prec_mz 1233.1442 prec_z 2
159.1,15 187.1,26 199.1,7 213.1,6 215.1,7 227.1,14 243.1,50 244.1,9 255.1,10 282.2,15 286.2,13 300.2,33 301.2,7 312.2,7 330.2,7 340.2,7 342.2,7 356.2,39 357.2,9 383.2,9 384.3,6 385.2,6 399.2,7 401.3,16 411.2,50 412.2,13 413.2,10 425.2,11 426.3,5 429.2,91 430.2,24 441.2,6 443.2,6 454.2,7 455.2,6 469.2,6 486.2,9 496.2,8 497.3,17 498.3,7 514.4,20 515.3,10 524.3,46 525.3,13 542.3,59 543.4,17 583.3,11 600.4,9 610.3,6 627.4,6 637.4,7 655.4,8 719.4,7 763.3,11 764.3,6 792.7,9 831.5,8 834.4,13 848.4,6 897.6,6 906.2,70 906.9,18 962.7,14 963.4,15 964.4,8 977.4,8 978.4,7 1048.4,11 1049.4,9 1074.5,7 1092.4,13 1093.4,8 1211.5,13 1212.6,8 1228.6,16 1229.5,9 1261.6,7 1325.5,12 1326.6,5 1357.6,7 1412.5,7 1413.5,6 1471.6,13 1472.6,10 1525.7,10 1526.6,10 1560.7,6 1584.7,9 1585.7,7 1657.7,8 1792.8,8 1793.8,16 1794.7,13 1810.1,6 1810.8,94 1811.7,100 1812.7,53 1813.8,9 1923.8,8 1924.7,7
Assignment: SVLELIPELNEK[Label:13C(6)15N(2)]EEAYNSLMK[Label:13C(6)15N(2)] (prob. 99%)
Mods: a heavy SILAC label on K12 and a heavy SILAC label on K21
Theoretical neutral mass: 2464.2742 Da
Precursor mass error: -0.1 ppm
Protein match: Leucine-rich PPR motif-containing protein, mitochondrial (LRPPRC, P42704)
Protein positions: 1306-1326
Protein's organism: Homo sapiens
Precursor neutral mass: 2464.274 Da
Residues the ladder does not order: S1-V2, P7-E8, M20-K21
Explained peaks: 159.1 is a2 | 187.1 is b2 | 282.2 is b3-H2O | 286.2 is y2 | 300.2 is b3 | 399.2 is y3 | 401.3 is a4 | 411.2 is b4-H2O | 412.2 is b4-H2O isotope | 429.2 is b4 | 430.2 is b4 isotope | 469.2 is y4-NH3 | 486.2 is y4 | 514.4 is a5 | 524.3 is b5-H2O | 525.3 is b5-H2O isotope | 542.3 is b5 | 543.4 is b5 isotope | 583.3 is y5-NH3 | 600.4 is y5 | 627.4 is a6 | 637.4 is b6-H2O | 655.4 is b6 | 763.3 is y6 | 764.3 is y6 isotope | 834.4 is y7 | 848.4 is y14-H2O++ | 906.2 is y15++ | 962.7 is y16++ | 963.4 is y8 | 964.4 is y8 isotope | 1092.4 is y9 | 1093.4 is y9 isotope | 1211.5 is y10-NH3 | 1212.6 is y10-NH3 isotope | 1228.6 is y10 | 1229.5 is y10 isotope | 1357.6 is y11 | 1471.6 is y12 | 1472.6 is y12 isotope | 1584.7 is y13 | 1585.7 is y13 isotope | 1792.8 is y15-H2O | 1793.8 is y15-NH3 | 1794.7 is y15-NH3 isotope | 1810.8 is y15 | 1811.7 is y15 isotope

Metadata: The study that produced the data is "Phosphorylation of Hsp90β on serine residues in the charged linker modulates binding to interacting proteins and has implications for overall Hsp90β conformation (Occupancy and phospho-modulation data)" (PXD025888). The analysed material came from Homo sapiens. The instrument was Orbitrap Fusion. Low-resolution MS/MS; allow 0.5 m/z on fragment masses.